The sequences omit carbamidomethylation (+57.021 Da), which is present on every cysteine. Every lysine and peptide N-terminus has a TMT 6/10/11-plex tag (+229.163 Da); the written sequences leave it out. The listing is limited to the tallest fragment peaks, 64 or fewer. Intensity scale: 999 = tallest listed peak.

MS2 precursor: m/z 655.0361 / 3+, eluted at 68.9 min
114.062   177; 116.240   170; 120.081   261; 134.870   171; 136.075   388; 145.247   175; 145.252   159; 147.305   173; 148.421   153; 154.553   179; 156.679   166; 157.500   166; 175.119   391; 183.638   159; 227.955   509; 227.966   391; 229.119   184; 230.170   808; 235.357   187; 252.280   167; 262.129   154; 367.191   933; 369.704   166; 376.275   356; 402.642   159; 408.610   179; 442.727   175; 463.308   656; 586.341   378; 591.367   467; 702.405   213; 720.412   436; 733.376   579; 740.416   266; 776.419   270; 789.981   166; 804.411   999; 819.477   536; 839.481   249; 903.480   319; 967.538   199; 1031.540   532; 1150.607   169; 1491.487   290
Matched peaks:
- 230.17: intact tag
- 376.28: y1
- 463.31: y2
- 586.34: b3
- 591.37: y3
- 702.41: y4-H2O
- 720.41: y4
- 733.38: b4
- 740.42: b5-CH4SO
- 776.42: a5
- 804.41: b5
- 819.48: y5
- 839.48: b6-CH4SO
- 903.48: b6
- 967.54: b7-CH4SO
- 1031.54: b7
Plausible peptides:
#1 INEM(+15.99)AVQIVEQSK (prob. 99%)
Modifications: oxidation on M4
Calculated monoisotopic mass: 1962.0862 Da
Error: +0.2 ppm
Bond coverage: 10 of 12
Protein: T-complex protein 1 subunit eta (CCT7, Q9VHL2)
Measured neutral mass: 1962.086 Da

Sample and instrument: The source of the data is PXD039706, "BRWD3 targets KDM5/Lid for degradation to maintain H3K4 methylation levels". Organism: Drosophila melanogaster. Recorded for this sample: material: embryos; time: 18-24 h after egg laying; extract: anti-HA immunoprecipitation; mixed conditions: BRWD3-HA IP and Oregon-R control IP, 3 replicates each. The digest was prepared with trypsin. Acquired on Orbitrap Fusion with HCD.